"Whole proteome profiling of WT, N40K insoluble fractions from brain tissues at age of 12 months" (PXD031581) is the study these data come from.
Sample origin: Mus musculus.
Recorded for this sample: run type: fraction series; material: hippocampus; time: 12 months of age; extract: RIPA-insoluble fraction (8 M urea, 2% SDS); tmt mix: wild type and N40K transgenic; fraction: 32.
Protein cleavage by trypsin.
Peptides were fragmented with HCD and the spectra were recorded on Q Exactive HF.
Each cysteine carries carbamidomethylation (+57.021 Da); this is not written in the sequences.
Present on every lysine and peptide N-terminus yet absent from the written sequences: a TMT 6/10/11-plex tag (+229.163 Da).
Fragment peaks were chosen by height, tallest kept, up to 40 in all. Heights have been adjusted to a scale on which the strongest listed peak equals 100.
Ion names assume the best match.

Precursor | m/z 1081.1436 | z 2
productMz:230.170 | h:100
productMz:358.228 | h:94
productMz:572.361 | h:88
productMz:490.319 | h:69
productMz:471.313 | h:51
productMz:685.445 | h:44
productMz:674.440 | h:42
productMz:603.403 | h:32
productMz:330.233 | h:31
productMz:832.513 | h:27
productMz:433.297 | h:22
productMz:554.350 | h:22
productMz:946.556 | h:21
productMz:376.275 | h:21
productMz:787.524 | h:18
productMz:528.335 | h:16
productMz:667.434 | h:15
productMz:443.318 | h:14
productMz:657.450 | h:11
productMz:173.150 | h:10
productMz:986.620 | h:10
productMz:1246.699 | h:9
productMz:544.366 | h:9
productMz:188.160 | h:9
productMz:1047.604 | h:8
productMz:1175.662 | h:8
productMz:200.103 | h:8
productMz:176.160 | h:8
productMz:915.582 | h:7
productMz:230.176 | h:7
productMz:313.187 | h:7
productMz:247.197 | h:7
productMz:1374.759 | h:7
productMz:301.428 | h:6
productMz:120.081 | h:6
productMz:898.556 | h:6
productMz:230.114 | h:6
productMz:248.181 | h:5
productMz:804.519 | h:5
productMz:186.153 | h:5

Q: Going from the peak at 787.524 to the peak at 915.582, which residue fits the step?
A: The residue mass of glutamine (Q) is 128.059, which matches the gap of 128.058.

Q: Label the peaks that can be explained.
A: y(1) +K (376.28); y(2) +G (433.30); y(3) +G (490.32); y(4) +I (603.40); y(5) +A (674.44); y(6) +I (787.52); y(7) +Q (915.58); y(8) +A (986.62); b(1) +Q (358.23); b(2) +L (471.31); b(3) +T (572.36); b(4) +I (685.45); b(5) +F (832.51); b(6) +N (946.56); b(7) +T (1047.60); b(8) +Q (1175.66); b(9) +A (1246.70); b(10) +Q (1374.76); y(7)-NH3 (898.56); b(3)-H2O (554.35); b(4)-H2O (667.43); a(1) (330.23); a(2) (443.32); a(3) (544.37); a(4) (657.45); a(5) (804.52); internal-QA (200.10); internal-TQ (230.11); internal-AQI (313.19); F immonium (120.08); tag ion (230.17)

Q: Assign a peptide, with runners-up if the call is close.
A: QLTIFNTQAQIAIGGK (0.99)

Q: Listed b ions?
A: b1, b2, b3, b4, b5, b6, b7, b8, b9 and b10.

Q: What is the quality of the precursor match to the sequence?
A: Calculated m/z: 1081.1409; error: +2.5 ppm.